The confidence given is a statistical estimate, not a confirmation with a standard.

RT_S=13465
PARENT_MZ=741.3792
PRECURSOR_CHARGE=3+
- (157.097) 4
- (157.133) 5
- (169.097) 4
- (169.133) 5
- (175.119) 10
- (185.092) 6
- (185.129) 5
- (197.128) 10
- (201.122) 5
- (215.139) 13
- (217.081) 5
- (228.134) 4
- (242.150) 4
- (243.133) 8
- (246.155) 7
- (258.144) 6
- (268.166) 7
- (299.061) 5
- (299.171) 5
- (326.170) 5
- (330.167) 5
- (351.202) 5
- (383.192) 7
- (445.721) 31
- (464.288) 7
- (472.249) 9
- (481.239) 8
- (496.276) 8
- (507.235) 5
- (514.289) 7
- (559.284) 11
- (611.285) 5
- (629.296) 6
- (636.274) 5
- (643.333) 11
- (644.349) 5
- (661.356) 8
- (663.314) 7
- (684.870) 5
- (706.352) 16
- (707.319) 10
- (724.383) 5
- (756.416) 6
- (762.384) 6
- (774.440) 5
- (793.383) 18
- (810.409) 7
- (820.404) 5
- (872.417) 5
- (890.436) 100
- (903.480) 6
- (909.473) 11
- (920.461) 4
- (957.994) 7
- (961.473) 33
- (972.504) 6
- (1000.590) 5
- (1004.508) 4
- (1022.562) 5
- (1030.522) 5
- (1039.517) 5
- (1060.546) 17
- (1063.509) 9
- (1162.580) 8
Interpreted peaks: 157.097 is internal PS-CO, 169.097 is internal AP, 175.119 is y1, 185.092 is internal PS, 215.139 is a2, 243.133 is b2, 246.155 is y2, 268.166 is internal VAP, 326.170 is b3-H2O, 383.192 is b4-H2O, 445.721 is y8 2+, 472.249 is y4, 481.239 is y9 2+, 496.276 is b5-H2O, 514.289 is b5, 559.284 is y5, 661.356 is b6, 706.352 is y6, 774.440 is b7, 793.383 is y7, 872.417 is y8-H2O, 890.436 is y8, 903.480 is b8, 961.473 is y9, 1060.546 is y10, 1063.509 is b9, 1162.580 is b10
Top candidate: ELTGLFLEC(cam)VVAPSFSPEAR
Reliability: almost certain, 99%
Mods: carbamidomethylation on C9; Calculated mass: 2221.1089 Da; Precursor mass error: +3.1 ppm; Share of listed intensity explained: 63%; Neutral mass: 2221.116 Da

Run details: Conditions of this sample: organism: Synechococcus; treatment: cyanophage infection. The sample was digested using trypsin. Instrument = Q Exactive; fragmentation = HCD.